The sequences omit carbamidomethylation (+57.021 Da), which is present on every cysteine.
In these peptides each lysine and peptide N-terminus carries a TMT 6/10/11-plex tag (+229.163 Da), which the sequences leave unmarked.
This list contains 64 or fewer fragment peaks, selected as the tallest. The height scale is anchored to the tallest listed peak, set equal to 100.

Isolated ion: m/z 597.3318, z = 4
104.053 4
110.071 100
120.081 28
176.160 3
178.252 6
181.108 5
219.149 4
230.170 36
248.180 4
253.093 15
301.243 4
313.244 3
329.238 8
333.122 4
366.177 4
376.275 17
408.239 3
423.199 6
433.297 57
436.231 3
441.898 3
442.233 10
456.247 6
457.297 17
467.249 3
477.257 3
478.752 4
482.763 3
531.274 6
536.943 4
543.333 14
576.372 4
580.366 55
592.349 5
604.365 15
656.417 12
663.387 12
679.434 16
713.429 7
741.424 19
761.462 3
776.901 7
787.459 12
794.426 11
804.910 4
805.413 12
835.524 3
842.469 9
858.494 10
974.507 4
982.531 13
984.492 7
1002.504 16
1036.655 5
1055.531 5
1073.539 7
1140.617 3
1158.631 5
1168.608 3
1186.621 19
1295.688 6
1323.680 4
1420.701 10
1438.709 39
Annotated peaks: {"110.07": "Imm-H", "433.30": "y2", "580.37": "y3", "1438.71": "b10", "230.17": "intact tag", "120.08": "Imm-F", "1186.62": "b8", "741.42": "b4", "457.30": "b2", "376.28": "y1", "679.43": "y4", "1002.50": "b6", "604.37": "b3", "253.09": "internal HD", "1420.70": "b10-H2O", "842.47": "b5", "329.24": "b1", "713.43": "a4", "984.49": "b6-H2O", "1073.54": "b7", "423.20": "internal HDLG", "1295.69": "a9", "1055.53": "b7-H2O", "1158.63": "a8", "536.94": "b12(3+)", "333.12": "internal TCA", "804.91": "b12(2+)", "366.18": "internal IHD", "974.51": "a6", "1323.68": "b9", "301.24": "a1", "576.37": "a3", "835.52": "y6", "1168.61": "b8-H2O", "441.90": "b9(3+)"}
Suggested sequence: VQFHTCAIHDLGVVFGK
ID confidence: 99%
Modified residues: only the fixed ones; Monoisotopic mass: 2385.3033 Da; Explained intensity: 75%; Bonds covered: 16 of 16; Protein's organism: Homo sapiens; Precursor neutral mass: 2385.298 Da; Order taken from the database: none

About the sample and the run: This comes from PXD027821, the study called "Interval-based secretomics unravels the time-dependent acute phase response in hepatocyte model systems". The sample under study is from Homo sapiens. Sample conditions: material: secretome (cell culture supernatant). Digest: trypsin. Instrument used: Q Exactive.